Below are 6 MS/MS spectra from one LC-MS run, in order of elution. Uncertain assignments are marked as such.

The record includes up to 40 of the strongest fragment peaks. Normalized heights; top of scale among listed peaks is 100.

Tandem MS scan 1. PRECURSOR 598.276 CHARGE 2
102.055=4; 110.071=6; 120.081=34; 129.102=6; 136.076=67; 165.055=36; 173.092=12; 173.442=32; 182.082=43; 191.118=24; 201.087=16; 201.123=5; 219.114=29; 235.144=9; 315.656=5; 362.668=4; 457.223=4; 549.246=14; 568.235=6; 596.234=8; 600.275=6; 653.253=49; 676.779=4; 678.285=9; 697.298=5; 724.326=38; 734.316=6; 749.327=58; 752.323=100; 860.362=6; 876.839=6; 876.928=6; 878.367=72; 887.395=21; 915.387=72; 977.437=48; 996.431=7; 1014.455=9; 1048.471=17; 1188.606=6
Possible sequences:
1. FAVEAENREM	0.99
Modifications: none
Elemental formula: C50H78N14O18S
Identified fragments: 549.25: y4, 678.29: y5, 749.33: y6, 878.37: y7, 977.44: y8, 1048.47: y9, 219.11: b2, 860.36: y7-H2O, 191.12: a2, 102.06: E immonium, 120.08: F immonium

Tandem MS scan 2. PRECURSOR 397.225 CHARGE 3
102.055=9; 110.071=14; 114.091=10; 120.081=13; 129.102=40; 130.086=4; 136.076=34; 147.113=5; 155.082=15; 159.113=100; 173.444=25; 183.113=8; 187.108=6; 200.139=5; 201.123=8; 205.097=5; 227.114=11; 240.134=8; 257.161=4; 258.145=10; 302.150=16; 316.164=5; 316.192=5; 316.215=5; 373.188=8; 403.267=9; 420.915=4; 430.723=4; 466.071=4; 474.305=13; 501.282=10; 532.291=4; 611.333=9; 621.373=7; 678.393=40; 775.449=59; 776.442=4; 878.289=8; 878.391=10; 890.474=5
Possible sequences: unknown

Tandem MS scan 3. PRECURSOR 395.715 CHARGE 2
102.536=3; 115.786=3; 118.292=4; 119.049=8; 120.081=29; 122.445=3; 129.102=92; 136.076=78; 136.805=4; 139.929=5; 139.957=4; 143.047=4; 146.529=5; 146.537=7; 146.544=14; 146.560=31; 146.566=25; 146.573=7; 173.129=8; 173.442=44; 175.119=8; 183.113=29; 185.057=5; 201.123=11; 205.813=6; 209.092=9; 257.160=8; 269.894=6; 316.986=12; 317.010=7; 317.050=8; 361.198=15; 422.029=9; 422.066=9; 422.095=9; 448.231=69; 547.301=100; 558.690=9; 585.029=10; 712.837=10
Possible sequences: none found

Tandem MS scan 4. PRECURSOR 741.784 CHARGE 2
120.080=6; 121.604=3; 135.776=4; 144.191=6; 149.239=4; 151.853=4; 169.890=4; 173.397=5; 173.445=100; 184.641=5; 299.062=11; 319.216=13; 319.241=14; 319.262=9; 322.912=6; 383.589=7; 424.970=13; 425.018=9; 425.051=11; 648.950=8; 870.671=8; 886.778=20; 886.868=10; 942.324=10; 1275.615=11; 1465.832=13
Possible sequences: none found

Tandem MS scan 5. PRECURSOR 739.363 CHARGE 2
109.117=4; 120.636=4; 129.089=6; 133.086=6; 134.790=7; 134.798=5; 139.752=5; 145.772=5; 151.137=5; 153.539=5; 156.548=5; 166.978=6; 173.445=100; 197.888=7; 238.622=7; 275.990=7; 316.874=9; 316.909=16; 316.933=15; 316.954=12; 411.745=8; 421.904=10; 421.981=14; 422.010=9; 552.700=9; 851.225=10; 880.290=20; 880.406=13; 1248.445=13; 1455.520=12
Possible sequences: not identified

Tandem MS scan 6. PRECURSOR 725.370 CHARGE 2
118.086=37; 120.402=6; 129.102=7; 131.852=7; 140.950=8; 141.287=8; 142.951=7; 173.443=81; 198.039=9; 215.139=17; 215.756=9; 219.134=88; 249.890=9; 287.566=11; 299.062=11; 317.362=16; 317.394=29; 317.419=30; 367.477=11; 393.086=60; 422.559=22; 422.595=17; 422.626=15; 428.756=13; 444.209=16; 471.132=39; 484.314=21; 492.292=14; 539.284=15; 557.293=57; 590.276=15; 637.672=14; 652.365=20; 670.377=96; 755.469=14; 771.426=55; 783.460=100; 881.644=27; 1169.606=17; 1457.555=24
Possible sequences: not identified

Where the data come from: Sample source (organism): Homo sapiens. No protease was added before measurement. Mass spectrometer: Orbitrap Fusion.